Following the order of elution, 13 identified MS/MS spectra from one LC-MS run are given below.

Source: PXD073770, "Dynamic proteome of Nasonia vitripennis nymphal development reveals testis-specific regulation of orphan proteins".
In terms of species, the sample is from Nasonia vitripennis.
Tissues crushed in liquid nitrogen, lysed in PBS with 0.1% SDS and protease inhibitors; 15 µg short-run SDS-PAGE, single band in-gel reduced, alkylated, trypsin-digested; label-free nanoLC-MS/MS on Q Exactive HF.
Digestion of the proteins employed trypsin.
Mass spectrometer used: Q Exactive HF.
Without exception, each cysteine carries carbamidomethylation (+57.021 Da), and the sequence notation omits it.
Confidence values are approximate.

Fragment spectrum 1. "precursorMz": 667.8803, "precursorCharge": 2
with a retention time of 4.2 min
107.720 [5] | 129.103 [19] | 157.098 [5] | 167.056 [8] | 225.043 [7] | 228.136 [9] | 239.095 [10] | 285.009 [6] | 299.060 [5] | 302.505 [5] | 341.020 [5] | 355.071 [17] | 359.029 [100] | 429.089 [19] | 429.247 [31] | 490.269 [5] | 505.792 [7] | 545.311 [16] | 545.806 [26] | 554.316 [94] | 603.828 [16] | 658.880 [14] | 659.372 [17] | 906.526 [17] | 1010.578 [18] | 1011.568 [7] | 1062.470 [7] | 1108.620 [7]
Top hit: VGAPPKNNKPANK [0.90]
Fragment ions:
* 129.103 = a(2)
* 157.098 = b(2)
* 228.136 = b(3)
* 429.247 = y(4)
* 505.792 = y(9)^2+
* 545.806 = y(10)-NH3^2+
* 554.316 = y(10)^2+
* 658.880 = precursor-H2O^2+
* 659.372 = precursor-NH3^2+
* 906.526 = b(9)
* 1010.578 = y(9)

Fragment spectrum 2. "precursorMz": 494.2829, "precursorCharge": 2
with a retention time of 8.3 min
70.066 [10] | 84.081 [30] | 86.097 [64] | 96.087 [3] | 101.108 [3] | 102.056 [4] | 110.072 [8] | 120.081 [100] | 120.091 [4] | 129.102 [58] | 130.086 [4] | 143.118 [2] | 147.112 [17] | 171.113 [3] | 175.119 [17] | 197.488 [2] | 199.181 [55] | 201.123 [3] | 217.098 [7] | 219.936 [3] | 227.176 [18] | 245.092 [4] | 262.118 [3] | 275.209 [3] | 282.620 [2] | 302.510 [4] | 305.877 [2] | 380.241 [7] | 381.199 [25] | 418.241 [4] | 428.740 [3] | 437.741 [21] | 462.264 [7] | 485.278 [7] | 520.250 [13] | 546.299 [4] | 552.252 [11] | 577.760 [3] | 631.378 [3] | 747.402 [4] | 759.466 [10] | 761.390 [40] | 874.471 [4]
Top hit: ILSQQKDR [0.98]
Fragment ions:
* 84.081 = Imm-K-NH3
* 86.097 = Imm-L/I
* 101.108 = Imm-K
* 175.119 = y(1)
* 199.181 = a(2)
* 201.123 = int. LS
* 227.176 = b(2)
* 381.199 = y(6)^2+
* 418.241 = y(3)
* 428.740 = y(7)-H2O^2+
* 437.741 = y(7)^2+
* 485.278 = precursor-H2O^2+
* 546.299 = y(4)
* 761.390 = y(6)
* 874.471 = y(7)

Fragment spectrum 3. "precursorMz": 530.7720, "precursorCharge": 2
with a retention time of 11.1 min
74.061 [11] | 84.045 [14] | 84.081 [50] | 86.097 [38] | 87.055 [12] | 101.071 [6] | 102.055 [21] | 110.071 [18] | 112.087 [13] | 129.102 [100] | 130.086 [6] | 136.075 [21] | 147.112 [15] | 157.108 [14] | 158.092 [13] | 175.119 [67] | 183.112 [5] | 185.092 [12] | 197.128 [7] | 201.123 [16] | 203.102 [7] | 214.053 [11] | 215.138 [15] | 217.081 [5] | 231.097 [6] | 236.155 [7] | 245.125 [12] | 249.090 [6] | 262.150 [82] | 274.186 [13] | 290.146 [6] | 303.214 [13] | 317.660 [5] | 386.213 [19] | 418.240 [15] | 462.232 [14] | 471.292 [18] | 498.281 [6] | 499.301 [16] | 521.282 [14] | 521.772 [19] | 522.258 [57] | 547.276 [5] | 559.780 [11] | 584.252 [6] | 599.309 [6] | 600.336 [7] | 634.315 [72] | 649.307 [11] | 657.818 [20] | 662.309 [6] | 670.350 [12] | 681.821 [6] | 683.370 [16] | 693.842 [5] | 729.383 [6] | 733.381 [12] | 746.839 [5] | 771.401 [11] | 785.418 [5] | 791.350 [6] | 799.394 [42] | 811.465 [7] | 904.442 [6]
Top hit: RLEAEAESR [0.99]
Fragment ions:
* 84.045 = Imm-E-H2O
* 86.097 = Imm-L/I
* 102.055 = Imm-E
* 112.087 = Imm-R-NH3
* 157.108 = y(1)-H2O
* 158.092 = y(1)-NH3
* 175.119 = y(1)
* 245.125 = y(2)-NH3
* 262.150 = y(2)
* 462.232 = y(4)
* 521.772 = precursor-H2O^2+
* 522.258 = precursor-NH3^2+
* 599.309 = b(5)
* 662.309 = y(6)
* 670.350 = b(6)
* 771.401 = a(7)
* 791.350 = y(7)
* 799.394 = b(7)
* 904.442 = y(8)

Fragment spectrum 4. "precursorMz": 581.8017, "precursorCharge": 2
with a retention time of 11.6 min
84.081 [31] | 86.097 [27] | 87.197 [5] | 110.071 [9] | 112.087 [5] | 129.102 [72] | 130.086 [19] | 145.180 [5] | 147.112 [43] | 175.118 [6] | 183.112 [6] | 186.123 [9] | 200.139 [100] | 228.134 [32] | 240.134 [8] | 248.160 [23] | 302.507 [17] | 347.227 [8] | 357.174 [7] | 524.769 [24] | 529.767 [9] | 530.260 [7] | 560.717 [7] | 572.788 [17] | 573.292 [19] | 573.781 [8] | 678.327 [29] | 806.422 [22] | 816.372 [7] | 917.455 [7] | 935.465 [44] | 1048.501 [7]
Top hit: NIEKSEDVTK [0.99]
Fragment ions:
* 84.081 = Imm-K-NH3
* 86.097 = Imm-L/I
* 129.102 = y(1)-H2O
* 130.086 = y(1)-NH3
* 147.112 = y(1)
* 200.139 = a(2)
* 228.134 = b(2)
* 248.160 = y(2)
* 347.227 = y(3)
* 357.174 = b(3)
* 572.788 = precursor-H2O^2+
* 573.292 = precursor-H2O^2+ isotope
* 678.327 = y(6)
* 806.422 = y(7)
* 816.372 = b(7)
* 917.455 = y(8)-H2O
* 935.465 = y(8)

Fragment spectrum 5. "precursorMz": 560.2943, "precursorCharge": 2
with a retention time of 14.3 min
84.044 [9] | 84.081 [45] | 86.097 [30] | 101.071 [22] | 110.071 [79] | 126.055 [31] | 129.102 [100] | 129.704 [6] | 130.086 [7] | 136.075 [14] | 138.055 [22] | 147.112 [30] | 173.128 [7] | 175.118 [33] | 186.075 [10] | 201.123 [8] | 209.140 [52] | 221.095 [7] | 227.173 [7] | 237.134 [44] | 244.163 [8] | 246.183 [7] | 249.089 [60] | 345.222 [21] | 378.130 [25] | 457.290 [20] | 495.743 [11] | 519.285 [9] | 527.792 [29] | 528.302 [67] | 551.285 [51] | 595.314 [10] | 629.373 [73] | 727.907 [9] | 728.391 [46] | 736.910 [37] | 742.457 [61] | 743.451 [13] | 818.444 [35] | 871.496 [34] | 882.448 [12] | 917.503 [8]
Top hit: M[Oxidation]TELTAGRPK [0.99]
Fragment ions:
* 84.044 = Imm-E-H2O
* 84.081 = Imm-K-NH3
* 86.097 = Imm-L/I
* 129.102 = y(1)-H2O
* 130.086 = y(1)-NH3
* 147.112 = y(1)
* 221.095 = a(2)
* 244.163 = y(2)
* 249.089 = b(2)
* 378.130 = b(3)
* 457.290 = y(4)
* 551.285 = precursor-H2O^2+
* 629.373 = y(6)
* 742.457 = y(7)
* 871.496 = y(8)

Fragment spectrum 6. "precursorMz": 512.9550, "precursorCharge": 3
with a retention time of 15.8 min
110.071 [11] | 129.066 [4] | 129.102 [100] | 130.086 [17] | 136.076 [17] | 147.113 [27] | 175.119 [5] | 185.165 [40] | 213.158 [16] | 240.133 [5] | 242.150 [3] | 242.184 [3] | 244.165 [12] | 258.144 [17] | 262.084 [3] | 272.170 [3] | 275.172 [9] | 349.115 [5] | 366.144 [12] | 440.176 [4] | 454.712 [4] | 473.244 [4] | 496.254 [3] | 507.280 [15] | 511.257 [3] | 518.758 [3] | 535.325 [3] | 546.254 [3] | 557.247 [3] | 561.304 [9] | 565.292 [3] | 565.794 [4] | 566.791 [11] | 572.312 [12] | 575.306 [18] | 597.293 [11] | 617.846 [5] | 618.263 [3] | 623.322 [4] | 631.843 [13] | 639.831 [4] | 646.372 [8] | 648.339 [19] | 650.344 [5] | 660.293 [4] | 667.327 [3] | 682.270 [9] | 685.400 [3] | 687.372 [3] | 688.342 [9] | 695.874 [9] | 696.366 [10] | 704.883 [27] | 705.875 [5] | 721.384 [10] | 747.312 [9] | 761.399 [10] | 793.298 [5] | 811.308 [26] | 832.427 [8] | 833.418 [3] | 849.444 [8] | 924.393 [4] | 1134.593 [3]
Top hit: KLEEERHNLIQK [0.99]
Fragment ions:
* 110.071 = Imm-H
* 129.102 = y(1)-H2O
* 130.086 = y(1)-NH3
* 147.113 = y(1)
* 242.184 = b(2)
* 258.144 = y(2)-NH3
* 275.172 = y(2)
* 507.280 = precursor-NH3^3+
* 518.758 = b(8)^2+
* 566.791 = b(9)-NH3^2+
* 575.306 = b(9)^2+
* 623.322 = b(10)-NH3^2+
* 631.843 = b(10)^2+
* 639.831 = y(10)-NH3^2+
* 648.339 = y(10)^2+
* 687.372 = b(11)-NH3^2+
* 695.874 = b(11)^2+
* 696.366 = y(11)-NH3^2+
* 704.883 = y(11)^2+
Looks chimeric with: KSSDQNLDEIKEK/3 at m/z 511.93, with b(5) 546.254, y(5) 646.372, b(6) 660.293, y(6) 761.399

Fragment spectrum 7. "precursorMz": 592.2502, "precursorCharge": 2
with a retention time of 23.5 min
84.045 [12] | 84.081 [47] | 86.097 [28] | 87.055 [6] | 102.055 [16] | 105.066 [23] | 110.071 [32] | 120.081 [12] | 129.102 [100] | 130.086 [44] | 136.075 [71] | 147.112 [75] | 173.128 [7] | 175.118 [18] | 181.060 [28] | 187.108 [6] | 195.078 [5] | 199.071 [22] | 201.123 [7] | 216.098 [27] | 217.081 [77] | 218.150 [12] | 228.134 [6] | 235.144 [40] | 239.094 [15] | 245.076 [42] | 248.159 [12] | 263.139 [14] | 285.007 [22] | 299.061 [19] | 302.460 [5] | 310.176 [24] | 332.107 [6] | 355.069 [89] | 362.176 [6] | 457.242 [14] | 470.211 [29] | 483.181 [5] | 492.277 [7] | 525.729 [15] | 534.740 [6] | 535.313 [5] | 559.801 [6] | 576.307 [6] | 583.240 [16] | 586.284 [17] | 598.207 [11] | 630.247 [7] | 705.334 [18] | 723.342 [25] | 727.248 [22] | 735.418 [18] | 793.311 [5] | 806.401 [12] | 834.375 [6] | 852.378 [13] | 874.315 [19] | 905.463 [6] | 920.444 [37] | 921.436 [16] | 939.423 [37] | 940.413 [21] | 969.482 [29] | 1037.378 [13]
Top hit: DESEHEFYK [0.99]
Fragment ions:
* 84.045 = Imm-E-H2O
* 84.081 = Imm-K-NH3
* 102.055 = Imm-E
* 110.071 = Imm-H
* 120.081 = Imm-F
* 129.102 = y(1)-H2O
* 130.086 = y(1)-NH3
* 136.075 = Imm-Y
* 147.112 = y(1)
* 217.081 = a(2)
* 245.076 = b(2)
* 310.176 = y(2)
* 332.107 = b(3)
* 362.176 = y(5)^2+
* 457.242 = y(3)
* 470.211 = y(7)^2+
* 483.181 = int. ESEH
* 525.729 = y(8)-H2O^2+
* 583.240 = precursor-H2O^2+
* 586.284 = y(4)
* 598.207 = b(5)
* 705.334 = y(5)-H2O
* 723.342 = y(5)
* 727.248 = b(6)
* 834.375 = y(6)-H2O
* 852.378 = y(6)
* 874.315 = b(7)
* 939.423 = y(7)
* 1037.378 = b(8)

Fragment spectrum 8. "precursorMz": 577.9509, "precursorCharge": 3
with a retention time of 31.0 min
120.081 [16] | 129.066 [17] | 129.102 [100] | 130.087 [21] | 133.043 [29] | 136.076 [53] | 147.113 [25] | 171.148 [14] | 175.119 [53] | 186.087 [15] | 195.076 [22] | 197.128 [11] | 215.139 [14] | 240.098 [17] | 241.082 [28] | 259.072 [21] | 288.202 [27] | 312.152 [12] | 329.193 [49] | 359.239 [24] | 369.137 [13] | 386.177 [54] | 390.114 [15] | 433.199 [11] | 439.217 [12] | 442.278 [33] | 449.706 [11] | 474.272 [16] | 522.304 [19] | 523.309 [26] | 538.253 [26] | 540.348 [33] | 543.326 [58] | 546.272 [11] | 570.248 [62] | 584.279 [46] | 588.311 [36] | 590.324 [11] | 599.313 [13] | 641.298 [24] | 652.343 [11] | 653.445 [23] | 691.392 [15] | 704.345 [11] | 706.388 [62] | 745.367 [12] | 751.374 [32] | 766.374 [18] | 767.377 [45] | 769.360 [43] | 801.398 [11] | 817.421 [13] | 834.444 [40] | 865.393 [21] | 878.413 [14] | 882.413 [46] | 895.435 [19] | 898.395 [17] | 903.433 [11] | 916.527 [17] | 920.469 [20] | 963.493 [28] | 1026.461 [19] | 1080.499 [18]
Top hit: RNDPTGQEQYTLGPR [0.99]
Fragment ions:
* 136.076 = Imm-Y
* 175.119 = y(1)
* 312.152 = b(6)-H2O^2+
* 329.193 = y(3)
* 386.177 = b(3)
* 442.278 = y(4)
* 449.706 = b(8)^2+
* 543.326 = y(5)
* 546.272 = y(9)^2+
* 584.279 = b(5)
* 641.298 = b(6)
* 706.388 = y(6)
* 769.360 = b(7)
* 817.421 = y(7)-NH3
* 834.444 = y(7)
* 898.395 = b(8)
* 963.493 = y(8)
* 1026.461 = b(9)

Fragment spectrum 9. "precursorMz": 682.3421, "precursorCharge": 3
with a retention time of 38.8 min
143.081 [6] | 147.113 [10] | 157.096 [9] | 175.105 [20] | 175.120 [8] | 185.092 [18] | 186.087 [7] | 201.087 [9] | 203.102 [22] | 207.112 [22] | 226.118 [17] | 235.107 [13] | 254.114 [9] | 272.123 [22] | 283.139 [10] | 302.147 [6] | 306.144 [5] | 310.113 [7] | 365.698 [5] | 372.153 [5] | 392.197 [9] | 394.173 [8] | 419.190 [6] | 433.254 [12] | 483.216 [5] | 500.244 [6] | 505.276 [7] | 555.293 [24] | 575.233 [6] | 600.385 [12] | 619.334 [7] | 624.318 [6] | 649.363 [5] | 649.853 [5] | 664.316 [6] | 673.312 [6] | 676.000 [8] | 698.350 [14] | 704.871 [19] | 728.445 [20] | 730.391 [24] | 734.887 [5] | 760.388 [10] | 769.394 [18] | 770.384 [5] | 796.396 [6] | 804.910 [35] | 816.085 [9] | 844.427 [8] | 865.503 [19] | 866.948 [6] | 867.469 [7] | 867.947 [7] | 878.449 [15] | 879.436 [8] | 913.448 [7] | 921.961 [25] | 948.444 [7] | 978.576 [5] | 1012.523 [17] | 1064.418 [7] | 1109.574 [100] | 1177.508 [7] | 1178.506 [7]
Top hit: TTSFAEGNKPPANPQLGGMK [0.99]
Fragment ions:
* 147.113 = y(1)
* 175.105 = a(2)
* 185.092 = b(2)-H2O
* 186.087 = int. AN
* 201.087 = int. AE
* 203.102 = b(2)
* 207.112 = int. SF-CO
* 226.118 = int. PQ
* 235.107 = int. SF
* 272.123 = b(3)-H2O
* 283.139 = int. PAN
* 306.144 = int. SFA
* 365.698 = y(7)^2+
* 372.153 = int. AEGN
* 392.197 = y(4)
* 419.190 = b(4)-H2O
* 505.276 = y(5)
* 555.293 = y(11)^2+
* 619.334 = y(12)^2+
* 704.871 = y(14)^2+
* 730.391 = y(7)
* 760.388 = y(15)-H2O^2+
* 769.394 = y(15)^2+
* 796.396 = y(16)-NH3^2+
* 804.910 = y(16)^2+
* 844.427 = y(8)
* 878.449 = y(17)^2+
* 913.448 = y(18)-NH3^2+
* 921.961 = y(18)^2+
* 1012.523 = y(10)
* 1109.574 = y(11)

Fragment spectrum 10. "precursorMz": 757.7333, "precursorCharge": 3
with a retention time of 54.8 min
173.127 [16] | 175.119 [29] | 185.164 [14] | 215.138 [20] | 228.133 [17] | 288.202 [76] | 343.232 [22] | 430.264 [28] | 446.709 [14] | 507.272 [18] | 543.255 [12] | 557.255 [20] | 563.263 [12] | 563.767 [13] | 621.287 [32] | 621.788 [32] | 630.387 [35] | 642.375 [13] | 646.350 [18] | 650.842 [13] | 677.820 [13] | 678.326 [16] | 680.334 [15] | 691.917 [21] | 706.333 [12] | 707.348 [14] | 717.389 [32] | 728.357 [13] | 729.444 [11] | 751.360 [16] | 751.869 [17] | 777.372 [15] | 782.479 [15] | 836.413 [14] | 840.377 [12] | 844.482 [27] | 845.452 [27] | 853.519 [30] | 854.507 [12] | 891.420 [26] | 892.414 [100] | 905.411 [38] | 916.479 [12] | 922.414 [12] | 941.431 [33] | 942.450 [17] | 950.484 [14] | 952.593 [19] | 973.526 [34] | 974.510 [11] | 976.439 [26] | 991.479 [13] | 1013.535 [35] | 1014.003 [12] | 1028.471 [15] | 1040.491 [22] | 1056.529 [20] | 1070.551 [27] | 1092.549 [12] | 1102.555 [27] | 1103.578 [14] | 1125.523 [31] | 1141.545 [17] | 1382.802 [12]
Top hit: LNQTLKENDLEEDVTVSPVK [0.90]
Fragment ions:
* 228.133 = b(2)
* 343.232 = y(3)
* 430.264 = y(4)
* 630.387 = y(6)
* 729.444 = y(7)
* 844.482 = y(8)
* 973.526 = y(9)
* 1013.535 = y(18)-H2O^2+
* 1014.003 = y(18)-NH3^2+
* 1056.529 = b(9)
* 1070.551 = y(19)-H2O^2+
* 1102.555 = y(10)

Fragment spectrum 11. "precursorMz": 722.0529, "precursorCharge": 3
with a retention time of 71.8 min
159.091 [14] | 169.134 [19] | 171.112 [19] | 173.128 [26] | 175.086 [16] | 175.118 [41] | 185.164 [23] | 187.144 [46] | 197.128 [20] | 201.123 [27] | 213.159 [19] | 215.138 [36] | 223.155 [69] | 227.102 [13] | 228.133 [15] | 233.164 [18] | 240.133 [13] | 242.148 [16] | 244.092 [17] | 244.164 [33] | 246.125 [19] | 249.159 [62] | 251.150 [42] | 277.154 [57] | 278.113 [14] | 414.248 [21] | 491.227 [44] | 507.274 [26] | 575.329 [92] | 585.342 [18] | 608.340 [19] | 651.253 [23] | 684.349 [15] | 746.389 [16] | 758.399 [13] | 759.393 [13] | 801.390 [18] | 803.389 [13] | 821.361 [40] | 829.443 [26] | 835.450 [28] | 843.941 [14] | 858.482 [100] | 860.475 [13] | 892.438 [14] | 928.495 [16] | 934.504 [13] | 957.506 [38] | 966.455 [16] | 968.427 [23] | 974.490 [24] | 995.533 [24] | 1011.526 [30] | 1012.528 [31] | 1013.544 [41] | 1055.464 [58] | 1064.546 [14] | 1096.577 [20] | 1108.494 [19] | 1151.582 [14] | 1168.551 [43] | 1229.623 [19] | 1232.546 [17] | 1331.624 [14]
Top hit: HIVQGICFLTHPSFIPAAR [0.90]
Fragment ions:
* 175.118 = y(1)
* 223.155 = a(2)
* 240.133 = int. PAA
* 251.150 = b(2)
* 414.248 = y(4)
* 843.941 = y(15)^2+
* 858.482 = y(8)
* 957.506 = y(17)^2+
* 995.533 = y(9)
* 1096.577 = y(10)

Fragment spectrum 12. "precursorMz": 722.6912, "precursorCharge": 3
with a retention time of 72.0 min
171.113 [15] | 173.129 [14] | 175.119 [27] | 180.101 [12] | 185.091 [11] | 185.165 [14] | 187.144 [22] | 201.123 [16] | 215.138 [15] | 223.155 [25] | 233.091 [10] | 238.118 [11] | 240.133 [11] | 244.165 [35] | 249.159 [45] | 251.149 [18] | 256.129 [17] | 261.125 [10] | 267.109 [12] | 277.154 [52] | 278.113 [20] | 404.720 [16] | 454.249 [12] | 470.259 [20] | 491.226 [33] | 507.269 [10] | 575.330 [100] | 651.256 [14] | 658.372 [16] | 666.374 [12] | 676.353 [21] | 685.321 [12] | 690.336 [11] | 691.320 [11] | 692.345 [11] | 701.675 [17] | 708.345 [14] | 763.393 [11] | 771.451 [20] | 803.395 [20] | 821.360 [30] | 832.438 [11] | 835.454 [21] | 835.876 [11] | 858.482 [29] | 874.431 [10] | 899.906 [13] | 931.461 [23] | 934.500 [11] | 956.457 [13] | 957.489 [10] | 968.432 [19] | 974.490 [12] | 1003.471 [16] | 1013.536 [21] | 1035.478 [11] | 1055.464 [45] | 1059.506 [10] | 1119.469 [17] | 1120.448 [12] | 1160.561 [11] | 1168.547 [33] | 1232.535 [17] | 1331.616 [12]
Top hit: YNYEEKYEIVLM[Oxidation]PGFVR [0.90]
Fragment ions:
* 175.119 = y(1)
* 278.113 = b(2)
* 575.330 = y(5)
* 771.451 = y(7)-CH4SO
* 835.454 = y(7)
* 835.876 = b(13)-H2O^2+
* 934.500 = y(8)
* 1119.469 = b(8)
* 1232.535 = b(9)
* 1331.616 = b(10)

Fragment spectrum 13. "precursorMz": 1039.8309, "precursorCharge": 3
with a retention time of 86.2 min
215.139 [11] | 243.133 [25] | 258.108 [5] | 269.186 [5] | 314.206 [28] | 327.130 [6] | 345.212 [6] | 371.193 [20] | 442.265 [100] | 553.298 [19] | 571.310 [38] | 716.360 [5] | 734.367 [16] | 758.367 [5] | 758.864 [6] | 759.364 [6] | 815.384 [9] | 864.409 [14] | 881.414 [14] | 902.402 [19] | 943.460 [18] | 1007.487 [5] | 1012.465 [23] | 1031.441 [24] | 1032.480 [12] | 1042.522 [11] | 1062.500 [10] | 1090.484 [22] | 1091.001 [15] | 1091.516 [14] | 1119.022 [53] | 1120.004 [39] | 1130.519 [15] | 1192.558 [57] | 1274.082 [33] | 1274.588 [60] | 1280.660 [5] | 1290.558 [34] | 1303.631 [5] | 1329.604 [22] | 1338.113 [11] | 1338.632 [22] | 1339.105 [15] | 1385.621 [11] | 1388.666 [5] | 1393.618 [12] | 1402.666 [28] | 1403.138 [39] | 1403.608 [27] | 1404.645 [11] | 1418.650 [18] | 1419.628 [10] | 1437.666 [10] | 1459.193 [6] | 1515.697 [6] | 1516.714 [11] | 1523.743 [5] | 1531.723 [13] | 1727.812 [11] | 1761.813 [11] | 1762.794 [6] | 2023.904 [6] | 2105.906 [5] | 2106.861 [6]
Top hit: SLIEQYFGGVFDTELKCVESEDEPPTK [0.90]
Fragment ions:
* 215.139 = int. IE-CO
* 243.133 = int. IE
* 258.108 = int. EQ
* 314.206 = b(3)
* 345.212 = y(3)
* 371.193 = int. IEQ
* 442.265 = y(4)
* 553.298 = b(5)-H2O
* 571.310 = b(5)
* 716.360 = b(6)-H2O
* 734.367 = b(6)
* 815.384 = y(7)
* 864.409 = b(7)-NH3
* 881.414 = y(15)^2+
* 902.402 = y(8)
* 1012.465 = y(17)^2+
* 1031.441 = y(9)
* 1119.022 = y(20)^2+
* 1130.519 = y(10)
* 1192.558 = y(21)^2+
* 1274.082 = b(22)^2+
* 1274.588 = b(22)^2+ isotope
* 1290.558 = y(11)
* 1329.604 = b(23)-H2O^2+
* 1338.113 = y(23)^2+
* 1338.632 = b(12)-H2O
* 1393.618 = y(24)-H2O^2+
* 1418.650 = y(12)
* 1459.193 = y(25)^2+
* 1515.697 = y(26)^2+
* 1531.723 = y(13)
* 1761.813 = y(15)
* 2023.904 = y(17)